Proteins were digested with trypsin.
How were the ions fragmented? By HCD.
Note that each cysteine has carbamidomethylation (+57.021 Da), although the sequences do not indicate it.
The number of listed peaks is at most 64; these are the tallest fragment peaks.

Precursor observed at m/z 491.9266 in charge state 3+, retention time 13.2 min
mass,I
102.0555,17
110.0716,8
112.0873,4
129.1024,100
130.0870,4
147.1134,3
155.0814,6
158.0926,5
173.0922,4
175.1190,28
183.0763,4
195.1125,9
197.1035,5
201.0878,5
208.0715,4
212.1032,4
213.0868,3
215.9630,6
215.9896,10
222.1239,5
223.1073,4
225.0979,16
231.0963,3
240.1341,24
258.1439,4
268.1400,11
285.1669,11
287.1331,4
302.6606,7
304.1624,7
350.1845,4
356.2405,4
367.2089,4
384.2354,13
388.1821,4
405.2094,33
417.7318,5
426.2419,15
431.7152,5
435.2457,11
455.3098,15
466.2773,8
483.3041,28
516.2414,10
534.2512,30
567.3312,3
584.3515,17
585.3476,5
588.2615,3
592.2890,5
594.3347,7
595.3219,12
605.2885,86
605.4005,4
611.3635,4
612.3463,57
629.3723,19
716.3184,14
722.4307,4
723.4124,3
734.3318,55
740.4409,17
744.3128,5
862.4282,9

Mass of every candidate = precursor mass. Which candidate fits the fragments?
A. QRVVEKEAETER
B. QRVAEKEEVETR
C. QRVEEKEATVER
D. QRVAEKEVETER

A. Count of matched b and y ions: 14 for A, 4 for B, 4 for C and 6 for D.

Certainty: high, 99%
Annotated peaks: y1 175.1190, y2 304.1624, y3 405.2094, y4 534.2512, y5 605.2885, y6 734.3318, y7 862.4282, y7^2+ 431.7152, b2 285.1669, b3 384.2354, b4 483.3041, b5 612.3463, b6 740.4409, b7^2+ 435.2457, y1-NH3 158.0926, y2-NH3 287.1331, y3-NH3 388.1821, y4-H2O 516.2414, y5-NH3 588.2615, y6-H2O 716.3184, b2-NH3 268.1400, b3-NH3 367.2089, b4-NH3 466.2773, b5-H2O 594.3347, b5-NH3 595.3219, b6-H2O 722.4307, b6-NH3 723.4124, b7-H2O^2+ 426.2419, a3 356.2405, a4 455.3098, a5 584.3515, EA-CO internal 173.0922, EA-H2O internal 183.0763, EA internal 201.0878, ET-H2O internal 213.0868, ET internal 231.0963, EK-H2O internal 240.1341, EK internal 258.1439, imm E 102.0555, imm R-NH3 112.0873